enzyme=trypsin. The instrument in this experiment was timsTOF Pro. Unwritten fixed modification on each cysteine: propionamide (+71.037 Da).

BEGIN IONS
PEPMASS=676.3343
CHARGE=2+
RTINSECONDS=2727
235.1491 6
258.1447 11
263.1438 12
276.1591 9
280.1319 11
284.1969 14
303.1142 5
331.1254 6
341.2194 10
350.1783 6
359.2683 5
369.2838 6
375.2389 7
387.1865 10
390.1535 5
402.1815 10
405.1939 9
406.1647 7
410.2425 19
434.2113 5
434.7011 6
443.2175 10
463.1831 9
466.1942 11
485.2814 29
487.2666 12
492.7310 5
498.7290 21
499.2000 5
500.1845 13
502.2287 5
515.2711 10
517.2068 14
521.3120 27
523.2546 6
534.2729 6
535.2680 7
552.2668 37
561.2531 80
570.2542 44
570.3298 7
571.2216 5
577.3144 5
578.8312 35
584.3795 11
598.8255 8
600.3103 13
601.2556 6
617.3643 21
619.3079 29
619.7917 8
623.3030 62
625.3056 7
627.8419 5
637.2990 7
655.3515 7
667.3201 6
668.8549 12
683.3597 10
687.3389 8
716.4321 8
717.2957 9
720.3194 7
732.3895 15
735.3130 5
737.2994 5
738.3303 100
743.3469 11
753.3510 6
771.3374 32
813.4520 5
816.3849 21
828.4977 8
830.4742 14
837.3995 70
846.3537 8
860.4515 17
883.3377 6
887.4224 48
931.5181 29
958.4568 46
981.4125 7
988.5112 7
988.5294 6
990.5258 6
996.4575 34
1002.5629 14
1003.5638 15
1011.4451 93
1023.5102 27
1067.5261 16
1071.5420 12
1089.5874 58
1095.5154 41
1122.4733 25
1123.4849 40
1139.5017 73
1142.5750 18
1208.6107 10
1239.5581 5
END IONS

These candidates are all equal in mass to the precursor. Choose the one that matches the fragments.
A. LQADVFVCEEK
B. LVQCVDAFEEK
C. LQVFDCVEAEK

Selected: B, LVQCVDAFEEK. Per candidate, the matched b and y ions number 3 for A, 12 for B and 4 for C.

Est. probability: 0.99
What each peak is:
y2 +EK	276.16
y3 +E	405.19
y4 +F	552.27
y5 +A	623.30
y6 +D	738.33
y7 +V	837.40
y8 +C	1011.45
y9 +Q	1139.50
y9^2	570.25
y10^2 +V	619.79
b3 +LVQ	341.22
b4 +C	515.27
y2-H2O	258.14
y3-H2O	387.19
y6-H2O	720.32
y9-NH3	1122.47
y9-H2O^2	561.25
a4	487.27
parent-H2O^2	667.32
int VQC	402.18
int DAFE	463.18
int QCVD	517.21